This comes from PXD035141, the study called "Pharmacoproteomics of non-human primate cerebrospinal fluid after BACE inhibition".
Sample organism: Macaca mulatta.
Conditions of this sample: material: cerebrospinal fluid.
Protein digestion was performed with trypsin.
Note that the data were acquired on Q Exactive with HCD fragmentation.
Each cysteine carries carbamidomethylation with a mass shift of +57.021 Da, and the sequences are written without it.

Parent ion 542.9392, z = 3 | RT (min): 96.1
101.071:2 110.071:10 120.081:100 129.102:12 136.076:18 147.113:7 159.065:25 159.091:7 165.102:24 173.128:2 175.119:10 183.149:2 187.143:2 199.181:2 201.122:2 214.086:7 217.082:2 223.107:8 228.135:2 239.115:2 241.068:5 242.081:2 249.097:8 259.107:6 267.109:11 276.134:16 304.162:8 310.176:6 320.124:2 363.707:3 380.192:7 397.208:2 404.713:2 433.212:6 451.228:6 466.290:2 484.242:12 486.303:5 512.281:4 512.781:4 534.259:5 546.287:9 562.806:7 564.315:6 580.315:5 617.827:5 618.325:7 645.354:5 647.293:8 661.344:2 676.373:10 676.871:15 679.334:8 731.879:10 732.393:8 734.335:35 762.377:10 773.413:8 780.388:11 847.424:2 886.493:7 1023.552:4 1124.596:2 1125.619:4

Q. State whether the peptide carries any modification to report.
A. None to report.

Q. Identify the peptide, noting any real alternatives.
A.
#1 EHIALDTLSYSSYK (high, 99%)

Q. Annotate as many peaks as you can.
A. immonium H at 110.07, y1-H2O at 129.10, immonium Y at 136.08, y1 at 147.11, a2 at 239.12, b2-H2O at 249.10, b2 at 267.11, y2 at 310.18, b3 at 380.19, y3 at 397.21, b4-H2O at 433.21, b4 at 451.23, y4 at 484.24, b5 at 564.32, y5 at 647.29, b6 at 679.33, y6 at 734.34, b7-H2O at 762.38, b7 at 780.39, y7 at 847.42
Likely interfering peptide: FQVQTHLQVIEER, charge 3, m/z 542.96; its peaks: y1 at 175.12, b2 at 276.13, y2 at 304.16, y4 at 546.29, y5 at 645.35, y6 at 773.41, y7 at 886.49, y8 at 1023.55